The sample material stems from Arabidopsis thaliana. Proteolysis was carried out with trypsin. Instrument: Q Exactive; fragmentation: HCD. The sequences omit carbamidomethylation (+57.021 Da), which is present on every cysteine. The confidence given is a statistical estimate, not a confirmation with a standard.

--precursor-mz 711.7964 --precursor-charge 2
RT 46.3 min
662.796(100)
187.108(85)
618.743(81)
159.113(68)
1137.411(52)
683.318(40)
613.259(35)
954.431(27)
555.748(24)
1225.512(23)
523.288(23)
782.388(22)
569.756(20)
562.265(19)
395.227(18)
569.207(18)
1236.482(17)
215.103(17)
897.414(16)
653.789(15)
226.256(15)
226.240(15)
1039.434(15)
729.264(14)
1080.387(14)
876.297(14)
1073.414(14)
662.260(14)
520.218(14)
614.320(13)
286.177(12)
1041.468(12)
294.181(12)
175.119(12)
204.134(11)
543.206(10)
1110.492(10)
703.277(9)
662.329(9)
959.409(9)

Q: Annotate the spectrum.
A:
mz,ion
204.134,y2
562.265,y5
729.264,y6
876.297,y7
1080.387,y9
1137.411,y10
569.207,y10++
1236.482,y11
618.743,y11++
187.108,b2
286.177,b3
1039.434,y10-H3PO4
1073.414,y10-CH4SO
520.218,y10-H3PO4++
569.756,y11-H3PO4++
159.113,a2
703.277,p-NH3++

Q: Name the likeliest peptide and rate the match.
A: SVVGGFM(ox)S(ph)PNM(ox)GK - almost certain

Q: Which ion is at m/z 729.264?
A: The peak at m/z 729.264 belongs to y6, i.e. the last 6 residues (SPNMGK), charge 1+.

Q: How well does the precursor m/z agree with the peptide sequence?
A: Expected m/z 711.7933; deviation +4.4 ppm.

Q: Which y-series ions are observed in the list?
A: y2, y5, y6, y7, y9, y10 and y11.